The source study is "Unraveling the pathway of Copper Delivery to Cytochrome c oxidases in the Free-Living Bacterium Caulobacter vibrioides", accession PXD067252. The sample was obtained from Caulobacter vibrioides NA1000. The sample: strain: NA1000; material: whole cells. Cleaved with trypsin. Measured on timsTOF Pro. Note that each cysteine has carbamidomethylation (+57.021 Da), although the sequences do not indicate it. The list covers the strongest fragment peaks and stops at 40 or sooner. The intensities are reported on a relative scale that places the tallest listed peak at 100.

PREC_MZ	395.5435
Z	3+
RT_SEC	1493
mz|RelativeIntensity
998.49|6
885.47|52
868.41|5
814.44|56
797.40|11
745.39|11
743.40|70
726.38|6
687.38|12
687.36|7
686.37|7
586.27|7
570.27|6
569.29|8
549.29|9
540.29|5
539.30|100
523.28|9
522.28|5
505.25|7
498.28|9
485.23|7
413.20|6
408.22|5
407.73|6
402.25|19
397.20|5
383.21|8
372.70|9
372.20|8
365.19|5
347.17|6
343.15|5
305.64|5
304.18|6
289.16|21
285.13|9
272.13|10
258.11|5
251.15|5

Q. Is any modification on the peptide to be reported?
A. No modification to report.

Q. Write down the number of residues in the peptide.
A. Length: 11 residues.

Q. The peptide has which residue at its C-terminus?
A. R, that is, arginine.

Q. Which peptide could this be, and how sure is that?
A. VAEAAGFHLNR (99%)

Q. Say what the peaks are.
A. 289.16 = y2, 402.25 = y3, 539.30 = y4, 686.37 = y5, 743.40 = y6, 372.20 = y6^2, 814.44 = y7, 407.73 = y7^2, 885.47 = y8, 272.13 = y2-NH3, 522.28 = y4-NH3, 726.38 = y6-NH3, 797.40 = y7-NH3, 285.13 = int. FH, 413.20 = int. AGFH

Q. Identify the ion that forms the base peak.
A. The ion y4 accounts for m/z 539.30: the last 4 residues (HLNR), charge 1+.

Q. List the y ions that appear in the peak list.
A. y2, y3, y4, y5, y6, y7 and y8.

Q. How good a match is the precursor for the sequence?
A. Taking 395.5439 as the calculated m/z, the error equals -1.0 ppm.